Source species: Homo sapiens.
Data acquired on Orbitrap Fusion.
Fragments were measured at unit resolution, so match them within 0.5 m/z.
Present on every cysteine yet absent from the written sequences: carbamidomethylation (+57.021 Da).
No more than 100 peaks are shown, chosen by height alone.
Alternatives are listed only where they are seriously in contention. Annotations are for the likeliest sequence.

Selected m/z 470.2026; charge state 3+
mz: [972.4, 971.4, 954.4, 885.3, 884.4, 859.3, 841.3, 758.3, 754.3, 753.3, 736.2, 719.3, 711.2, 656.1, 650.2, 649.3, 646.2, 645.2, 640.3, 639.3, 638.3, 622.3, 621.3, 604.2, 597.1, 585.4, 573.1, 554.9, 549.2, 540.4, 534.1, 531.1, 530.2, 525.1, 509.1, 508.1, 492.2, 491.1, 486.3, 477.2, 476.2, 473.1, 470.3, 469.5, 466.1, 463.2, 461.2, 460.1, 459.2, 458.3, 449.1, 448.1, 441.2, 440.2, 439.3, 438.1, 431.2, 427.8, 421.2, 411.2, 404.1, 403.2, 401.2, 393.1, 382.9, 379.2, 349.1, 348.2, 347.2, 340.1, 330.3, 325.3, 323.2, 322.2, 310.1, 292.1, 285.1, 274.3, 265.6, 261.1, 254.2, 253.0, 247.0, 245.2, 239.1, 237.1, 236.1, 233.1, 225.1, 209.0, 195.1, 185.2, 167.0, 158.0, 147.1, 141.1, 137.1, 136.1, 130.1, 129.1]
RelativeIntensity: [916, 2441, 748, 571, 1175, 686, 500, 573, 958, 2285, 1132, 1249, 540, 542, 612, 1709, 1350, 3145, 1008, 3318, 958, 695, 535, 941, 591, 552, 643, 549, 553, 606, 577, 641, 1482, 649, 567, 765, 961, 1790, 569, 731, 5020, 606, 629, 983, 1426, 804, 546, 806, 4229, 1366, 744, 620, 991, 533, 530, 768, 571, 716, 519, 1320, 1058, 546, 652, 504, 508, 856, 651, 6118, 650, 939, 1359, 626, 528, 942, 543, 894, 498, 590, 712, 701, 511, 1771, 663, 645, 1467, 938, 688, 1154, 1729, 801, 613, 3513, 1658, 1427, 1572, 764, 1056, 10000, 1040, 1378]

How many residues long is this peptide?
Residue count: 11.

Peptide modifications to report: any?
Yes, the peptide is modified: a heavy SILAC label on R11.

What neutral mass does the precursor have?
1407.586 Da, i.e. (m/z − 1.00728) × 3.

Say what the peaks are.
185.2 = y1 +R[Label:13C(6)15N(4)] | 348.2 = y2 +Y | 476.2 = y3 +Q | 639.3 = y4 +Y | 884.4 = y6 +MN | 971.4 = y7 +S | 486.3 = y7(2+) | 554.9 = y8(2+) +H | 438.1 = b4 | 525.1 = b5 +S | 459.2 = y3-17 | 621.3 = y4-18 | 622.3 = y4-17 | 421.2 = b4-17 | 158.0 = a2 | 458.3 = y3-18 or b8-18(2+) | 753.3 = y5 or b7-17 | 136.1 = imm. Y | 460.1 = y3-17 13C | 640.3 = y4 13C | 885.3 = y6 13C | 972.4 = y7 13C

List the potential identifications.
NADHSMNYQYR[Label:13C(6)15N(4)] - secure

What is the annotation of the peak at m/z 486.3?
You are looking at y7(2+) at m/z 486.3, which corresponds to the last 7 residues (SMNYQYR), charge 2+.

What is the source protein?
Interleukin enhancer-binding factor 3 (ILF3, Q12906), residues 884 to 894.

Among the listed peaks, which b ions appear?
b4 and b5.

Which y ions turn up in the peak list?
y1, y2, y3, y4, y6, y7 and y8.